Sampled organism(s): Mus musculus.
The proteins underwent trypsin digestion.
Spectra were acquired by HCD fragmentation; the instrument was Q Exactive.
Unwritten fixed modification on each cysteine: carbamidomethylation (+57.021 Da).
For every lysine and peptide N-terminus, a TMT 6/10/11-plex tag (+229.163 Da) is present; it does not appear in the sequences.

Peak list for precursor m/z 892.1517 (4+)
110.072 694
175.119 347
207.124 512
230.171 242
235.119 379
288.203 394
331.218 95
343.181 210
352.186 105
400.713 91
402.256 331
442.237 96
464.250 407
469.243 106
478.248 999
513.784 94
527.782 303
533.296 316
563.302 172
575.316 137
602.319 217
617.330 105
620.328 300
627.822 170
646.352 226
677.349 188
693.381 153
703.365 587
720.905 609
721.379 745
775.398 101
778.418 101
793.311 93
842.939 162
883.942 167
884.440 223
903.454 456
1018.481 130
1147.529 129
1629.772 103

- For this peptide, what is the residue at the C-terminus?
  R, that is, arginine.

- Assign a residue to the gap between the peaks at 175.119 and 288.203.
  Measured gap 113.084 versus residue mass 113.084: a match to leucine or isoleucine (L/I).

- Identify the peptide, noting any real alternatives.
  TAMSTPHVAEPAENEHDEQDEN(+0.98)GAEASAELR 99%

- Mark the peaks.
  110.072 immonium H
175.119 y1
207.124 int(PH-CO)
230.171 whole tag
235.119 int(PH)
288.203 y2
331.218 b1
402.256 b2
469.243 b7-H2O++
478.248 b7++
527.782 b8++
533.296 b3
563.302 b9++
575.316 y5
602.319 b4-H2O
620.328 b4
627.822 b10++
646.352 y6
693.381 a5
703.365 b5-H2O
721.379 b5
775.398 y7
903.454 y9
1018.481 y10
1147.529 y11

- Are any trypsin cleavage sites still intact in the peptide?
  Missed sites: 0.

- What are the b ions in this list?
  b1, b2, b3, b4, b5, b7, b8, b9 and b10.

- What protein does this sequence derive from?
  Moesin (Msn, P26041), residues 465 to 495.